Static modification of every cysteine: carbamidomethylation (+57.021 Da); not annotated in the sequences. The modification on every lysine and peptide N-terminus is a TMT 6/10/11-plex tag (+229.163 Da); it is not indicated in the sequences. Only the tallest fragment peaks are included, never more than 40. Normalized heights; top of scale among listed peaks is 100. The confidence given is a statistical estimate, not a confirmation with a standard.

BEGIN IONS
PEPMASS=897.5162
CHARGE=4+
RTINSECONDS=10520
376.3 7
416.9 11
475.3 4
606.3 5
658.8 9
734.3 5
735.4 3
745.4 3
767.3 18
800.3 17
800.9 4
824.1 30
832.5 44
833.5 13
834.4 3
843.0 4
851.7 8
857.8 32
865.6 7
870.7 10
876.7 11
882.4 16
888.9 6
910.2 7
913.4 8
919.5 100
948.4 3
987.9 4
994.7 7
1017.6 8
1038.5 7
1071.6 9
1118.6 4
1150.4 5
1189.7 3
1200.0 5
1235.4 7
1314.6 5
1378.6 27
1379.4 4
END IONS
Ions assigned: 376.3 = y1, 416.9 = y5 2+, 475.3 = y2, 606.3 = y3, 658.8 = b12 3+, 745.4 = b5, 767.3 = b15 3+, 800.3 = b16 3+, 824.1 = b17 3+, 832.5 = y5, 833.5 = y5 isotope, 851.7 = b18-H2O 3+, 857.8 = b18 3+, 870.7 = b19-H2O 3+, 876.7 = b19 3+, 919.5 = b20 3+, 948.4 = y20 3+, 987.9 = b12 2+, 1017.6 = y7, 1071.6 = b24 3+, 1118.6 = y8, 1150.4 = b15 2+, 1189.7 = y9, 1200.0 = b16 2+, 1235.4 = b17 2+, 1314.6 = b19 2+, 1378.6 = b20 2+
Peptide call: TADLDKEVNKGDILVVATGQPEMVK, 99%
Modifications: only the fixed ones
Chemical formula: C147[13C]16H276N34[15N]4O48S
Calculated mass: 3586.0463 Da
Precursor error: -3.0 ppm
Bonds covered: 11 of 24
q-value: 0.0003
From protein: C-1-tetrahydrofolate synthase, cytoplasmic (Mthfd1, P27653)
Taxon: Rattus norvegicus
Observed mass: 3586.036 Da
Residues whose order the peaks leave open: T1-D5, K6-D12, I13-V15, P21-E22

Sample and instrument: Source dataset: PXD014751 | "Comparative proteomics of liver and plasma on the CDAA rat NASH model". In terms of species, the sample is from Rattus norvegicus. Sample details: strain: Han Wistar (RjHan:WI); time: 12 weeks on diet; diet: CDAA and CSAA animals mixed in one TMT plex. Digestion protease: trypsin. Fragmentation was carried out by CID, with Orbitrap Fusion Lumos as the instrument. The fragment scans are low resolution (about ±0.5 m/z).